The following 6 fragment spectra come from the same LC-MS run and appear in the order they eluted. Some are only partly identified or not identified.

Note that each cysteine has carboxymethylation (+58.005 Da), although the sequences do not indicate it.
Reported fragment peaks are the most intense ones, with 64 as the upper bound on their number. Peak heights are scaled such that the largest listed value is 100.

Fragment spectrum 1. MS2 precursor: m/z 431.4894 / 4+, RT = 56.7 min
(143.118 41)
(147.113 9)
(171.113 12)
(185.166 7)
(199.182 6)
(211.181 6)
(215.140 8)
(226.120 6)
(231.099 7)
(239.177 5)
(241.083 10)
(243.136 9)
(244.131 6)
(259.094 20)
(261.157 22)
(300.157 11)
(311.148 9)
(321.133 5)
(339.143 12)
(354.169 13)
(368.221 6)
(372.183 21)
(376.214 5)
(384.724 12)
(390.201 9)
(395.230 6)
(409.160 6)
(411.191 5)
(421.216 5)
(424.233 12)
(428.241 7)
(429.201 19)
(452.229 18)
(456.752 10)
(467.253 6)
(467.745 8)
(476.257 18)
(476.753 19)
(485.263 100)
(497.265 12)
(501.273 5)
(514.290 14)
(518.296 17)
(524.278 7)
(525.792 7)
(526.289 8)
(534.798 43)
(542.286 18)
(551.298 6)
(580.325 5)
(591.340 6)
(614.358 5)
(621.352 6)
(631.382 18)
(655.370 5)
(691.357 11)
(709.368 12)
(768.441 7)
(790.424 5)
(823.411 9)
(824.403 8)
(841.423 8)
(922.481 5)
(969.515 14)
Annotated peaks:
y1: 147.113
y2: 261.157
y3: 390.201
y4: 518.296
y5: 631.382
y6: 768.441
y6²⁺: 384.724
y7²⁺: 428.241
y8²⁺: 456.752
y9: 969.515
y9²⁺: 485.263
y10²⁺: 534.798
y11²⁺: 591.340
b2: 171.113
b3: 300.157
b4: 429.201
b5: 542.286
b6: 655.370
b15³⁺: 526.289
y2-NH3: 244.131
y4-NH3: 501.273
y5-NH3: 614.358
y6-NH3²⁺: 376.214
y9-H2O²⁺: 476.257
y9-NH3²⁺: 476.753
y10-H2O²⁺: 525.792
b4-H2O: 411.191
b5-H2O: 524.278
a2: 143.118
a5: 514.290
int. LE-CO: 215.140
int. EE-CO: 231.099
int. EE-H2O: 241.083
int. LE: 243.136
int. EE: 259.094
int. GGSH: 339.143
Leading candidate: GLEELLVGGSHLKENK
P(correct): 0.99
Modified residues: none
Theoretical neutral mass: 1721.9312 Da
Intensity explained: 70%
Order not fixed by the main ion series: G1-L2

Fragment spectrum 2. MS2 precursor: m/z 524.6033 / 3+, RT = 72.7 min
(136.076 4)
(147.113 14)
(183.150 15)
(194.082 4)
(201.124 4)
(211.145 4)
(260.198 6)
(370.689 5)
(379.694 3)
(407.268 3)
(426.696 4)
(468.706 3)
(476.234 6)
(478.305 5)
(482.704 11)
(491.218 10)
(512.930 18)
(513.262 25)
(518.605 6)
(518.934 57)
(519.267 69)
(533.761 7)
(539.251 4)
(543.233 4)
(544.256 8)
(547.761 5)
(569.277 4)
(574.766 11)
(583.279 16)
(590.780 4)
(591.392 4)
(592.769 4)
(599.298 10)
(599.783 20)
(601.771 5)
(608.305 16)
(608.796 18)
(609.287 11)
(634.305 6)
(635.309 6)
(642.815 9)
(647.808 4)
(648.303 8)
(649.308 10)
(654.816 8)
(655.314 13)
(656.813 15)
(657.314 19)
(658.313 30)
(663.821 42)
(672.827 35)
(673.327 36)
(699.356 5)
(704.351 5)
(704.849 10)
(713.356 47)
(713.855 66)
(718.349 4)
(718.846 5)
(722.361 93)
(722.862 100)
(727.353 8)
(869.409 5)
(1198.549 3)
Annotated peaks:
y1: 147.113
y2: 260.198
y3: 407.268
y4: 478.305
y5: 591.392
b9²⁺: 491.218
b10²⁺: 547.761
b11²⁺: 583.279
b12²⁺: 656.813
b13²⁺: 713.356
b9-NH3²⁺: 482.704
b10-NH3²⁺: 539.251
b11-NH3²⁺: 574.766
b12-H2O²⁺: 647.808
b12-NH3²⁺: 648.303
b13-H2O²⁺: 704.351
b13-NH3²⁺: 704.849
prec-H2O³⁺: 518.605
prec-NH3³⁺: 518.934
prec-NH3³⁺+i: 519.267
b12²⁺+i: 657.314
b13²⁺+i: 713.855
Leading candidate: QLDSADDVHLAFLK
P(correct): 0.65

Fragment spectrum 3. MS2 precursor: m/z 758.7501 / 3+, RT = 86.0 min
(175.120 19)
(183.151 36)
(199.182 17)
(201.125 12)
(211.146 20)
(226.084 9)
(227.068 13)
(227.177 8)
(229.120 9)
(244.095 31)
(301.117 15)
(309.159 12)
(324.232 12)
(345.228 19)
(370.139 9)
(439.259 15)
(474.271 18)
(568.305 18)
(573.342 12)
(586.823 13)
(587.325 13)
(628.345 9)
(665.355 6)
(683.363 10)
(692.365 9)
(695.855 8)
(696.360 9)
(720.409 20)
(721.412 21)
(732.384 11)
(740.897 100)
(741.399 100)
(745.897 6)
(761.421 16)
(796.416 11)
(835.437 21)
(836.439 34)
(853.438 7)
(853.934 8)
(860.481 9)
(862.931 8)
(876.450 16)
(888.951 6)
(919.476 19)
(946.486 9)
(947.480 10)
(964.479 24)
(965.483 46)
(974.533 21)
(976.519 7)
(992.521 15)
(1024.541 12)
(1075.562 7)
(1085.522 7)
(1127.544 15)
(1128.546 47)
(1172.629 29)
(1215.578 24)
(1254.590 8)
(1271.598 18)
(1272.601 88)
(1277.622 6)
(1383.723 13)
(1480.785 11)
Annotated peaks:
y1: 175.120
y6: 761.421
y7: 860.481
y8: 974.533
y10: 1172.629
y10²⁺: 586.823
y12: 1383.723
y12²⁺: 692.365
y13: 1480.785
y13²⁺: 740.897
y15²⁺: 862.931
y16²⁺: 919.476
y18²⁺: 1024.541
b2: 227.177
b3: 324.232
y12-H2O²⁺: 683.363
y13-NH3²⁺: 732.384
y14-H2O²⁺: 796.416
y15-H2O²⁺: 853.934
a2: 199.182
int. PPN: 309.159
int. PILD: 439.259
int. PILDE: 568.305
int. PILDEP: 665.355
y10²⁺+i: 587.325
y13²⁺+i: 741.399
Leading candidate: ILPILDEPPNPTNVEESLKR
P(correct): 0.99
Modified residues: none
Theoretical neutral mass: 2273.2267 Da
Intensity explained: 43%
Order not fixed by the main ion series: D6-E7, P9-N10, P11-T12, E15-K19
Likely also present: DQGSYEDFVEGLR, charge 2, m/z 757.84; its peaks: b2 244.095, b3 301.117, y3 345.228, y4 474.271, y5 573.342, y6 720.409, y7 835.437, y8 964.479, y9 1127.544, y11 1271.598

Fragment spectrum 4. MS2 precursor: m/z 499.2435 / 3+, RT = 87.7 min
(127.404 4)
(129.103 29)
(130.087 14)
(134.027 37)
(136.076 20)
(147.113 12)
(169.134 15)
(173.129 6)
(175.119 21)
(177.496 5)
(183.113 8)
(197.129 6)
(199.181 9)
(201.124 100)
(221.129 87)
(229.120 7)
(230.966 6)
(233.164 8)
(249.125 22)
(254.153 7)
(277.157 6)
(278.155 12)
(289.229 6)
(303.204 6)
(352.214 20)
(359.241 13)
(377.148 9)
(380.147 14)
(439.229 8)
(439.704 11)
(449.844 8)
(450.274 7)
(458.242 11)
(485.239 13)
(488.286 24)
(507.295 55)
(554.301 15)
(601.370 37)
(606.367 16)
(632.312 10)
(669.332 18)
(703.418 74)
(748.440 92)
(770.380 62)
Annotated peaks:
y1: 147.113
y3: 303.204
y4: 450.274
y5: 507.295
y5²⁺: 254.153
y6: 606.367
y7: 703.418
y7²⁺: 352.214
b5: 485.239
b6: 632.312
y1-NH3: 130.087
a2: 129.103
int. NDF: 377.148
int. PVGFG: 458.242
Leading candidate: VGVNDFCPVGFGVK
P(correct): 0.90
Modified residues: only the fixed ones
Theoretical neutral mass: 1494.7177 Da
Intensity explained: 29%
Order not fixed by the main ion series: V1-D5, G12-V13

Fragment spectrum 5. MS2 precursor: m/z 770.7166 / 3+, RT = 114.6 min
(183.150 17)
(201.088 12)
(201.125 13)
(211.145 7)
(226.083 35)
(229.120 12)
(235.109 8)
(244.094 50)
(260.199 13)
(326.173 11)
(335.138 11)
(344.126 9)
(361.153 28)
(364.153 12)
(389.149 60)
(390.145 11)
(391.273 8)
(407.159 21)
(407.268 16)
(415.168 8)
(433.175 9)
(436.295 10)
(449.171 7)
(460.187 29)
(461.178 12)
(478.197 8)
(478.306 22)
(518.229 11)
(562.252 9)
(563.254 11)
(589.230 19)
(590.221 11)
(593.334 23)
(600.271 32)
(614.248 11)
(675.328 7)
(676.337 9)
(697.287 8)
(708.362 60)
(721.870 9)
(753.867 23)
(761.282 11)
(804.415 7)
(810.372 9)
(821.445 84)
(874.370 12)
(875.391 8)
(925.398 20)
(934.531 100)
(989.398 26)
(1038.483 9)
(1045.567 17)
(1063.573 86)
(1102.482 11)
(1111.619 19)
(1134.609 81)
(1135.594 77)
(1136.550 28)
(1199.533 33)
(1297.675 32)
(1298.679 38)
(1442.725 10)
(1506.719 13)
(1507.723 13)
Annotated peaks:
y4: 614.248
y5: 761.282
y6: 874.370
y7: 989.398
y8: 1102.482
y9: 1199.533
y9²⁺: 600.271
y12: 1506.719
y12²⁺: 753.867
b2: 229.120
b5: 563.254
b6: 676.337
b10: 1111.619
y5-CH4SO: 697.287
y6-CH4SO: 810.372
y7-CH4SO: 925.398
y8-CH4SO: 1038.483
y12-CH4SO: 1442.725
y12-CH4SO²⁺: 721.870
a2: 201.125
y12+i: 1507.723
Leading candidate: LDGNYLKPPIPLDLM[Oxidation]MCFR
P(correct): 0.95
Modified residues: oxidation on M15
Theoretical neutral mass: 2309.1258 Da
Intensity explained: 22%
Protein match: Proline and arginine rich end leucine rich repeat protein (PRELP, A0A8D0N186)
Residues: 399-417
Order not fixed by the main ion series: L1-D2, G3-Y5, P8-I10, M16-R19
Likely also present: ENYAELLDDAFLK, charge 2, m/z 770.88; its peaks: b2 244.094, y2 260.199, b3 407.159, y3 407.268, b4 478.197, y4 478.306, y5 593.334, y6 708.362, y7 821.445, y8 934.531, y9 1063.573, y10 1134.609, y11 1297.675

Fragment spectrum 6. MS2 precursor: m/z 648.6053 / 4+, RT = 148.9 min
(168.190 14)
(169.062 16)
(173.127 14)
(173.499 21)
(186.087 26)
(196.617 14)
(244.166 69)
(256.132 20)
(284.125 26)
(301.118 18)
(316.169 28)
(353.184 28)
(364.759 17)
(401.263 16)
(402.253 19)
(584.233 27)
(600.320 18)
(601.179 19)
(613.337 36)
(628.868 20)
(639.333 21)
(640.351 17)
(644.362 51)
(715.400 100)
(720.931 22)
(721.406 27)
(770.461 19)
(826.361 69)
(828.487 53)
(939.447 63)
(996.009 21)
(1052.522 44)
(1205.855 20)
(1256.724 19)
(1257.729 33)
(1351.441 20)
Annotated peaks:
y2: 244.166
y6: 644.362
y7: 715.400
y8: 828.487
y12: 1256.724
y12²⁺: 628.868
b2: 186.087
b3: 301.118
b6: 584.233
b8: 826.361
b9: 939.447
b10: 1052.522
b2-NH3: 169.062
int. SPA: 256.132
int. ADP: 284.125
int. PSPA: 353.184
int. PSPAFI: 613.337
int. PGELEL: 639.333
Leading candidate: NADPGELELIVPSPAFILAAESLPK
P(correct): 0.90
Modified residues: none
Theoretical neutral mass: 2590.3894 Da
Intensity explained: 66%
Order not fixed by the main ion series: N1-A2, P4-E6, L7-E8, V11-S13, P14-I17, A20-L23, P24-K25

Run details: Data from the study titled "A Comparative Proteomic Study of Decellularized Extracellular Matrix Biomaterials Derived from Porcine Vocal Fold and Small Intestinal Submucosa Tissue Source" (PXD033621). Sample species: Sus scrofa. Sample details: material: vocal fold; treatment: decellularized. Protease: trypsin. Run on Orbitrap Fusion.